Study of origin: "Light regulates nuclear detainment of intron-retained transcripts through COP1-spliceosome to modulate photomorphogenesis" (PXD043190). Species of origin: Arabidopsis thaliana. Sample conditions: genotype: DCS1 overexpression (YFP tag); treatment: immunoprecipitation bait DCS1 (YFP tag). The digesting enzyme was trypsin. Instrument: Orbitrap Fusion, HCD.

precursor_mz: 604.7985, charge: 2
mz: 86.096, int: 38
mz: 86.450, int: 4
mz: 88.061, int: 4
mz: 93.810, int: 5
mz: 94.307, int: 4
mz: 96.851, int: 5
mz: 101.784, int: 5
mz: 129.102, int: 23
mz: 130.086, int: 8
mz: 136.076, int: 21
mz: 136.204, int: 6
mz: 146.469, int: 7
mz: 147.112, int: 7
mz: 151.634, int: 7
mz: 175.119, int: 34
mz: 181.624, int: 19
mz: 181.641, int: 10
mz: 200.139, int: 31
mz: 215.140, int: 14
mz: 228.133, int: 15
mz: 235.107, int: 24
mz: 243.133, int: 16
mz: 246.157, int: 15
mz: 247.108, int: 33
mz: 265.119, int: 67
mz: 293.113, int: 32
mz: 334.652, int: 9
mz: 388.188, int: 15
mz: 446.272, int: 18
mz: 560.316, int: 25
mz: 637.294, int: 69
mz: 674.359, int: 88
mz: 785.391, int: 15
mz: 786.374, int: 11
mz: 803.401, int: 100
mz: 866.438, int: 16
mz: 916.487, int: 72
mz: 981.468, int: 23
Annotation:
imm. L/I: 86.096
imm. Y: 136.076
y1: 175.119
internal-LE-CO: 215.140
internal-LE: 243.133
y2: 246.157
a2: 265.119
b2: 293.113
b3-H2O: 388.188
y4: 446.272
y5: 560.316
y6: 674.359
y7-H2O: 785.391
y7-NH3: 786.374
y7: 803.401
y8: 916.487
Putative peptide: EYLENNSLAR [0.99]
Mods: none
Share of listed intensity explained: 63%
Termini: one end was not made by the enzyme
Residues the ladder does not order: E1-Y2, S7-L8